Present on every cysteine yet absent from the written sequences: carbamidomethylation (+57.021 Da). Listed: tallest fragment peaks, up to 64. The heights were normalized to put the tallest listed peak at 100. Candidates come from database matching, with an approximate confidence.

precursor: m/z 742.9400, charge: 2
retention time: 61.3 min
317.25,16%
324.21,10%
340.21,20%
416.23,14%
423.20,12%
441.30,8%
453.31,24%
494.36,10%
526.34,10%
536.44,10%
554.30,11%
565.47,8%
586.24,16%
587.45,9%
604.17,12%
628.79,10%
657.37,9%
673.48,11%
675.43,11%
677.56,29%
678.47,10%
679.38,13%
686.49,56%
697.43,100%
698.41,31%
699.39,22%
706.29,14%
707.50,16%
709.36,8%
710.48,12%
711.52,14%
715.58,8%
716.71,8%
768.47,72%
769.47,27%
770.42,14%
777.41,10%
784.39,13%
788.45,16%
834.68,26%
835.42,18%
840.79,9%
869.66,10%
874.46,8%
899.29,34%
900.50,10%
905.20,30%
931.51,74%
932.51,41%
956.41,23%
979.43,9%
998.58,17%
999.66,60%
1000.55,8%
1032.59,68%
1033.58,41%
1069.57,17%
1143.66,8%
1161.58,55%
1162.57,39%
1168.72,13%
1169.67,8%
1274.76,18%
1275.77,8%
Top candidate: LPIETYAPALVIGK - 0.65; or LPLETYAPALVIGK - 0.35
Observed mass: 1483.865 Da
Annotated peaks, assuming the first: y3 (317.25); y4 (416.23); y7 (697.43); y8 (768.47); y9 (931.51); y10 (1032.59); y11 (1161.58); y12 (1274.76); y13^2+ (686.49); b3 (324.21); b4 (453.31); b5 (554.30); b7 (788.45); b9 (956.41); b10 (1069.57); b11 (1168.72); y11-H2O (1143.66); a5 (526.34); y7 M+1 (698.41); y8 M+1 (769.47); y9 M+1 (932.51); y10 M+1 (1033.58); y11 M+1 (1162.57); b11 M+1 (1169.67); y12 M+1 (1275.77)

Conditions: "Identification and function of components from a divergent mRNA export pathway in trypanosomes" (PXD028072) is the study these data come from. Species sampled: Trypanosoma cruzi Dm28c. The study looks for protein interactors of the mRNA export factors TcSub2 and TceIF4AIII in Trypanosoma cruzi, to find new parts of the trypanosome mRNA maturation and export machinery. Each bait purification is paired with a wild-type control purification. Sample conditions: strain: Dm28c; genotype: wild type. Digestion of the proteins employed trypsin. Instrument = LTQ Orbitrap XL ETD. Fragments were measured at unit resolution, so match them within 0.5 m/z.